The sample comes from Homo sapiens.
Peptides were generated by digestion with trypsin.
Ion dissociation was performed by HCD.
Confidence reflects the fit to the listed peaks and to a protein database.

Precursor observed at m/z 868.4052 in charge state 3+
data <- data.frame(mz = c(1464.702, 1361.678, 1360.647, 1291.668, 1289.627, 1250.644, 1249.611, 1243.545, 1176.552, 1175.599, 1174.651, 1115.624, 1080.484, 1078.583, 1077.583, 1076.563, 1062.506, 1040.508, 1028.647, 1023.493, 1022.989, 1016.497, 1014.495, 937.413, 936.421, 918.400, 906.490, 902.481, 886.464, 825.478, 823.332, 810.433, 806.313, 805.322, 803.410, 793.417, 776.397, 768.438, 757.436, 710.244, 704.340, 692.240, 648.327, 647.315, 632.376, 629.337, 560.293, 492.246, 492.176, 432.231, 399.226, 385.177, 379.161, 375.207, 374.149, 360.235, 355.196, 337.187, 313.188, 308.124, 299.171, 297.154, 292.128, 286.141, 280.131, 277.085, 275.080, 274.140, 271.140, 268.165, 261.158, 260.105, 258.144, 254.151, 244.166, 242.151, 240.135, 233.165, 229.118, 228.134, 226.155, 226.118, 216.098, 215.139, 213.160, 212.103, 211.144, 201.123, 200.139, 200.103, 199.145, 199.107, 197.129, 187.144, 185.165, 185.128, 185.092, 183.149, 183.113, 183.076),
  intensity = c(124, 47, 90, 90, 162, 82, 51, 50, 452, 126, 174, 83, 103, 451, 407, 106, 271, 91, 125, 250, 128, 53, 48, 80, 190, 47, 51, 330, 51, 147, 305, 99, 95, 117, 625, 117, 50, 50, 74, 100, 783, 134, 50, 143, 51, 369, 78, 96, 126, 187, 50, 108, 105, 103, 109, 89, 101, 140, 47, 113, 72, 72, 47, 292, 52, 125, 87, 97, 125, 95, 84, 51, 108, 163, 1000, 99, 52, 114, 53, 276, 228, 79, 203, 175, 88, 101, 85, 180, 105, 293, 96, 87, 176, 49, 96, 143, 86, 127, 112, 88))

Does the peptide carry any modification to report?
Yes. Reportable: oxidation on M3 and carbamidomethylation on C15.

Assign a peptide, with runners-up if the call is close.
1) SQM(ox)ESMLISGYALNC(cam)VVGSQGMPK, probability 0.90
2) SQMESM(ox)LISGYALNC(cam)VVGSQGMPK, probability 0.05
Too few site-determining ions to place the modification firmly.

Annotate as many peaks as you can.
244.166	y2
704.340	y7
803.410	y8
1176.552	y11
902.481	y9
823.332	b7
1062.506	y10
226.155	y2-H2O
216.098	b2
936.421	b8
432.231	y4
1289.627	y12
647.315	y6
692.240	b6-H2O
492.176	b4
805.322	b7-H2O
308.124	internal-SGY
374.149	internal-NC(cam)V
258.144	internal-ISG
379.161	internal-SGYA
375.207	y3
1080.484	b10
710.244	b6
806.313	b7-NH3
1360.647	y13
560.293	y5
299.171	internal-ALN
240.135	internal-ISG-H2O
1243.545	b11
292.128	internal-GYA
918.400	b8-H2O

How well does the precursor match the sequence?
The calculated m/z is 868.4039, so the error is +1.5 ppm.